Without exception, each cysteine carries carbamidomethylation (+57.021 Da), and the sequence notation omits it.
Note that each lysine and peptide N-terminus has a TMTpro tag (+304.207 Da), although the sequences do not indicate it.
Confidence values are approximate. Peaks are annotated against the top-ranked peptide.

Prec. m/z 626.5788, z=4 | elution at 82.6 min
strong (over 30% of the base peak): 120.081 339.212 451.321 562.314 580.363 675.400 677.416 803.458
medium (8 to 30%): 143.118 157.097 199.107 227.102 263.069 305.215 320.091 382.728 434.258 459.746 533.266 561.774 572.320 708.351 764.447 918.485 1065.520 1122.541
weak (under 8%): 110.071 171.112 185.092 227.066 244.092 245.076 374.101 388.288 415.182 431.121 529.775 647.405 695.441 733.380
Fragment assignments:
120.081,Imm-F
677.416,y3
339.212,y3^2
451.321,y1
562.314,b2
580.363,y2
675.400,b3
803.458,b4
434.258,b1
918.485,b5
764.447,y4
1122.541,b7
199.107,PE-CO internal
320.091,DM[Oxidation]G internal
1065.520,b6
263.069,DM[Oxidation] internal
382.728,y4^2
227.102,PE internal
157.097,SP-CO internal
143.118,GL-CO internal
305.215,whole tag
245.076,ED internal
171.112,GL internal
647.405,a3
185.092,SP internal
244.092,QD internal
227.066,ED-H2O internal
415.182,GLED internal
Sequences that fit: {"EQLQDM[Oxidation]GLEDLFSPEK": "99%"}
Chemical formula: C97[13C]14H177N21[15N]4O37S; Theoretical neutral mass: 2502.2809 Da; Mass error: +2.1 ppm; Bond coverage: 11 of 15; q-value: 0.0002; Organism: Bos taurus; Measured neutral mass: 2502.286 Da

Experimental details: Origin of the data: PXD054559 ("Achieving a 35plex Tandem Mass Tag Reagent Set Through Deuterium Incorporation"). Sample species: Homo sapiens. Recorded for this sample: material: cells. The peptides come from proteins digested with trypsin. Dissociation method: HCD.